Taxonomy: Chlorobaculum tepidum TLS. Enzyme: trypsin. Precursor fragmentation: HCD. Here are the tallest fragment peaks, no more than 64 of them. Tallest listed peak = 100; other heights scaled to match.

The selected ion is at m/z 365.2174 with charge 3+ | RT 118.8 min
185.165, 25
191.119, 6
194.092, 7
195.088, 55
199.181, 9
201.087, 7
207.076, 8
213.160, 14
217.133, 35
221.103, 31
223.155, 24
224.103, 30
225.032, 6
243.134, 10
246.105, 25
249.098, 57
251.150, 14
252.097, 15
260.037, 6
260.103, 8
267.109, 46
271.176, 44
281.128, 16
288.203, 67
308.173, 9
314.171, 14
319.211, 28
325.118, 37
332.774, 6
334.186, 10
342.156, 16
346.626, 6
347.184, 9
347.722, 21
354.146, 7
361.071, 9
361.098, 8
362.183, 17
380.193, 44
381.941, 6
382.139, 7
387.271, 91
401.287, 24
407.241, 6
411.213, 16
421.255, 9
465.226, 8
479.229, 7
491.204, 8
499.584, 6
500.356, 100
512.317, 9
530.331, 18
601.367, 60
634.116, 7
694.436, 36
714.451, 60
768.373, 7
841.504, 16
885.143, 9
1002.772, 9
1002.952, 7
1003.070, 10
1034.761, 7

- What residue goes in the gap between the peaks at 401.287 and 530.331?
  With a residue mass of 129.043, glutamate (E) matches the gap of 129.044.

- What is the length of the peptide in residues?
  The peptide is 9 residues long.

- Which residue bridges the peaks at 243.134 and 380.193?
  That is a gap of 137.059, so it matches histidine (H) (residue mass 137.059).

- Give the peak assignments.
  - 288.20: y2
- 601.37: y5
- 714.45: y6
- 380.19: b3
- 271.18: y2-17
- 401.29: y3
- 530.33: y4
- 362.18: b3-18
- 314.17: internal IAE
- 243.13: b2
- 347.18: b6^2
- 512.32: y4-18

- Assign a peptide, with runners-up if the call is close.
  IEHIAELLR, 99%

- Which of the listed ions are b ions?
  b2, b3 and b6.